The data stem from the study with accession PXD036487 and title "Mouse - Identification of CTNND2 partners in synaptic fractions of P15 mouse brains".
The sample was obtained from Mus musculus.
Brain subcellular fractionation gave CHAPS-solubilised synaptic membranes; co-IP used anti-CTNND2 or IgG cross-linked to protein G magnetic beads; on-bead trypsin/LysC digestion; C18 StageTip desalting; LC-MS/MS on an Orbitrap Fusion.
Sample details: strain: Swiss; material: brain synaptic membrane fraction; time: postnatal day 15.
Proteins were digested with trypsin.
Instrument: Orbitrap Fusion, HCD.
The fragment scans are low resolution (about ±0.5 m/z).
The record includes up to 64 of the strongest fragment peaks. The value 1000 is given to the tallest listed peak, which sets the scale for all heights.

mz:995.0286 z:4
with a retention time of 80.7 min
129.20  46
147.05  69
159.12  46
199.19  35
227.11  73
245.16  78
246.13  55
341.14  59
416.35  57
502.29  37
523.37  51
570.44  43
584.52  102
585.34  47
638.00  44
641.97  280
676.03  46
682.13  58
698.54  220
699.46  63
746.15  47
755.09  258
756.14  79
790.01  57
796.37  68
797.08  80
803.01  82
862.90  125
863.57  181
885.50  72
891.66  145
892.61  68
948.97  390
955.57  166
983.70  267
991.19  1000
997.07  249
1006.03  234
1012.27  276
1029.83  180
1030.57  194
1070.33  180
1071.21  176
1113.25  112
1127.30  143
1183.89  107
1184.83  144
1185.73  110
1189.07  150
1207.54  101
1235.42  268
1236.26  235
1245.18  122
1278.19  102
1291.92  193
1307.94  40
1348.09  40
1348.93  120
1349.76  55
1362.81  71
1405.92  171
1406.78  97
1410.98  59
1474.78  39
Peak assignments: y1 = 147.05, y4 = 416.35, y10++ = 523.37, y13 = 1362.81, y13++ = 682.13, y21++ = 1127.30, y24++ = 1291.92, y26++ = 1405.92, b10 = 1030.57, b11++ = 584.52, b12++ = 641.97, b13++ = 698.54, b14++ = 755.09, b16++ = 862.90, b25+++ = 891.66, b20-H2O++ or y20++ = 1070.33, y22++ or b22-H2O++ = 1184.83, y23++ or b23-H2O++ = 1235.42
Putative peptide: RGPESLPVGHHDIITDIATFQTTQGFIVTASRDGIVK
P(correct): 90%
Explained intensity: 32% | Backbone bonds with an ion: 11 of 36 | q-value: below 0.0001 | Source protein: Phosphoinositide 3-kinase regulatory subunit 4 (Pik3r4, Q8VD65) | Protein positions: 1319-1355 | Neutral mass: 3976.085 Da | Residues whose order the peaks leave open: R1-H10, T15-D16, I17-Q24, F26-I27, V28-D33, G34-V36